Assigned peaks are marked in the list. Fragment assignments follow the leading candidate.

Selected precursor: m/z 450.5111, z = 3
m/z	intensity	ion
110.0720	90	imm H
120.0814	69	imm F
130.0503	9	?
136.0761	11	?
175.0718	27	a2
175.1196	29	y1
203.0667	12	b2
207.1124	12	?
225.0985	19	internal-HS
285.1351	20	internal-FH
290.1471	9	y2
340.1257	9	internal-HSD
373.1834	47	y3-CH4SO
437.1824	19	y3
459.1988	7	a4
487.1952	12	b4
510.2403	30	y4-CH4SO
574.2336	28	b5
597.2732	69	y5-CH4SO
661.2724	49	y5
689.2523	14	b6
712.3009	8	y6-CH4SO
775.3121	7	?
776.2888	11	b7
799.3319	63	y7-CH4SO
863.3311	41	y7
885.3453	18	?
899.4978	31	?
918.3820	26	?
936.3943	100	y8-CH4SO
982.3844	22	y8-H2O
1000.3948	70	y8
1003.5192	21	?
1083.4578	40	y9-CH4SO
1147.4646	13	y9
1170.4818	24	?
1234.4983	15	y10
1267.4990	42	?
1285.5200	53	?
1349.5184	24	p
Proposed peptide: DSFHSDSHM(ox)DR - confident
Mods: oxidation on M9
Calculated monoisotopic mass: 1348.5102 Da
Bond coverage: 10 of 10
Source protein: Protein IWS1 homolog (IWS1, Q96ST2)
Location: 347-357
Organism: Homo sapiens
Precursor neutral mass: 1348.511 Da
Stretches of unproven order: none

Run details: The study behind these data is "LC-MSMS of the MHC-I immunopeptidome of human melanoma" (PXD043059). Organism(s): Homo sapiens. The sample: extract: MHC class I immunoprecipitated peptides. Data were acquired on peptides that had not been treated with a protease. These spectra were measured on orbitrap.